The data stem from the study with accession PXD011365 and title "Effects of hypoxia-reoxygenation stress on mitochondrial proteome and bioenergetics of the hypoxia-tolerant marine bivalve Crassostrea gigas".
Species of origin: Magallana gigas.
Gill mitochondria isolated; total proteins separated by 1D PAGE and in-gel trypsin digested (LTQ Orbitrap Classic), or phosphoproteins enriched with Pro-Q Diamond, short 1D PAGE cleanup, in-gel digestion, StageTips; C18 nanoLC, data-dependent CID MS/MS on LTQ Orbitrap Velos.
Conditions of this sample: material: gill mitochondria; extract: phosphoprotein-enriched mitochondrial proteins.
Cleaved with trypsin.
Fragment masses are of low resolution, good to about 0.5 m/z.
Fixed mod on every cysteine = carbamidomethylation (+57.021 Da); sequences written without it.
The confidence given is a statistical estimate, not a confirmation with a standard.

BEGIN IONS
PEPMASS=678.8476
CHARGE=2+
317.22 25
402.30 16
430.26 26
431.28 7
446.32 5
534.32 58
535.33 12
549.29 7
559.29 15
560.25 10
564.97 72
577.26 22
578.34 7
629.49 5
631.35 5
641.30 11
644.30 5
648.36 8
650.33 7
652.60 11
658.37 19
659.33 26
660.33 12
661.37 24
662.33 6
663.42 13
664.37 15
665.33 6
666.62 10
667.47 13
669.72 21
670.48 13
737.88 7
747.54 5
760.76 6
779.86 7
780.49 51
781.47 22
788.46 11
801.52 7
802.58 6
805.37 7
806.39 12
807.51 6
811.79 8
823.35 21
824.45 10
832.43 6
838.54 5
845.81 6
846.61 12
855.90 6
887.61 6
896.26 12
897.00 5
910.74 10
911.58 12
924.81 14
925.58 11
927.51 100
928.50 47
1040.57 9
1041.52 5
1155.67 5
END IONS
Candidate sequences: {"SNDIFVFPVYR": 0.99}
Modified residues: none | Chemical formula: C65H93N15O17 | Calculated mass: 1355.6874 Da | Precursor mass error: -5.0 ppm | Intensity explained: 62% | Measured neutral mass: 1355.681 Da | Stretches of unproven order: S1-N2, V6-F7, P8-R11
Peaks accounted for: 317.22 b3, 402.30 a4, 430.26 b4, 431.28 b4 M+1, 534.32 y4, 535.33 y4 M+1, 549.29 a5, 559.29 b5-H2O, 577.26 b5, 648.36 a6, 658.37 b6-H2O, 659.33 b6-NH3, 660.33 b6-NH3 M+1, 663.42 y5-H2O, 664.37 y5-NH3, 665.33 y5-NH3 M+1, 669.72 precursor-H2O^2+, 780.49 y6, 781.47 y6 M+1, 805.37 b7-H2O, 806.39 b7-NH3, 807.51 b7-NH3 M+1, 823.35 b7, 824.45 b7 M+1, 927.51 y7, 928.50 y7 M+1, 1040.57 y8, 1041.52 y8 M+1, 1155.67 y9